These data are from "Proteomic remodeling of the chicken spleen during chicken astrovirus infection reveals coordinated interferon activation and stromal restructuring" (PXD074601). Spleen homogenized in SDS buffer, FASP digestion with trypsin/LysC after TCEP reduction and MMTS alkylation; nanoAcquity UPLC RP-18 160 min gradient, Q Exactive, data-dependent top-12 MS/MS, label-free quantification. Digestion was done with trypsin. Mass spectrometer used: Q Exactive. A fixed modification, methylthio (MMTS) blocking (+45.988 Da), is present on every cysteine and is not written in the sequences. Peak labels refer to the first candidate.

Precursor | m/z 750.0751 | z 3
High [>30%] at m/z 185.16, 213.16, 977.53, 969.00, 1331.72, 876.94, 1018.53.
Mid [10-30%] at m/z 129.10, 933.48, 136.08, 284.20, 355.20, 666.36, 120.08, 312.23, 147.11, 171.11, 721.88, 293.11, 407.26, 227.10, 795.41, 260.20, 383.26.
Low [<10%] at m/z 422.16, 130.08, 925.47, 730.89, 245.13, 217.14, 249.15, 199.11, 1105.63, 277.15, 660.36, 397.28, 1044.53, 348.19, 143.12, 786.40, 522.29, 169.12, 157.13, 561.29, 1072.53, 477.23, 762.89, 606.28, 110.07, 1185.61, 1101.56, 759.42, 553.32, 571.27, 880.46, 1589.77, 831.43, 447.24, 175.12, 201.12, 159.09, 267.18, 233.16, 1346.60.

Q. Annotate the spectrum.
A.
y1	147.11
y2	260.20
y3	407.26
y4	522.29
y9	977.53
y10	1105.63
y10²⁺	553.32
y12	1331.72
y12²⁺	666.36
y13²⁺	730.89
y14²⁺	795.41
y15²⁺	876.94
y16²⁺	933.48
y17²⁺	969.00
y18²⁺	1018.53
b2	213.16
b3	312.23
b4	383.26
y1-H2O	129.10
y13-H2O²⁺	721.88
y14-H2O²⁺	786.40
a2	185.16
internal EP-CO	199.11
internal EP	227.10
internal LY	277.15
internal LVA	284.20
internal YE	293.11
internal ALY	348.19
internal LVAL	397.28
internal YEE	422.16
internal ALYE	477.23
internal PSSALD	571.27
imm F	120.08
imm Y	136.08

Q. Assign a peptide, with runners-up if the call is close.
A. VLVALYEEPEKPSSALDFLK
Confidence in the match: 0.99
Probably mixed in: IMLFTGGPPTQGPGMVVGDELK [z=3] - b2 245.13, y5 561.29, y6 660.36, y7 759.42, y10 1044.53, y11 1101.56